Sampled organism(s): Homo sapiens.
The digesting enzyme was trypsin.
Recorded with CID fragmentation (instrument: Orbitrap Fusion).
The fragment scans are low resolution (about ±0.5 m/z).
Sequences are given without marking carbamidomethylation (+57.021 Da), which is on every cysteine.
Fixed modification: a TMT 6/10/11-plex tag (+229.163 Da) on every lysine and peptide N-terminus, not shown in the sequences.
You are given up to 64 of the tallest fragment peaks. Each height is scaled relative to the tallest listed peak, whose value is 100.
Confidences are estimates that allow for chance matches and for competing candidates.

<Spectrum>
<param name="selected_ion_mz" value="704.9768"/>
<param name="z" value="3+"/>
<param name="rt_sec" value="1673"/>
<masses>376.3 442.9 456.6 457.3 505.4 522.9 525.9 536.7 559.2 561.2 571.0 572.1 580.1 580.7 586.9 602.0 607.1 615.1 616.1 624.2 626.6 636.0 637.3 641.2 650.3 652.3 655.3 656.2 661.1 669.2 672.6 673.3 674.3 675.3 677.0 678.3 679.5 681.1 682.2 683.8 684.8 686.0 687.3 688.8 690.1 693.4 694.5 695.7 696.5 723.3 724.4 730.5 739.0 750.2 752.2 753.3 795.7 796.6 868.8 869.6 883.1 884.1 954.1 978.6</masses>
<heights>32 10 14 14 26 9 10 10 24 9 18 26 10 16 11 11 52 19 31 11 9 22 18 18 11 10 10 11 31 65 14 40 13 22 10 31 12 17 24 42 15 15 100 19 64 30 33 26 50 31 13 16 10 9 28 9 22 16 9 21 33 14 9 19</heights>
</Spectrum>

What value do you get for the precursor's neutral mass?
By the relation M = (m/z − 1.00728) × 3, M is 2111.909 Da.

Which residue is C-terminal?
The residue is lysine (K).

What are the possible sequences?
CPQHCCSACSMEK
Assignment confidence: almost certain, 99%

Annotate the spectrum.
- 376.3: y1+
- 456.6: b5++
- 505.4: y2+
- 536.7: b6++
- 580.1: b7++
- 615.1: b3+
- 616.1: b8++
- 723.3: y4+
- 724.4: y4+ isotope
- 752.2: b4+
- 753.3: b4+ isotope
- 883.1: y5+
- 884.1: y5+ isotope

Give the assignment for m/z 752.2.
m/z 752.2 is due to b4+, that is, the first 4 residues (CPQH), charge 1+.

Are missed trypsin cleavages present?
None were missed.

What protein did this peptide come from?
Histone-lysine N-methyltransferase NSD3 (NSD3, Q9BZ95), residues 794 to 806.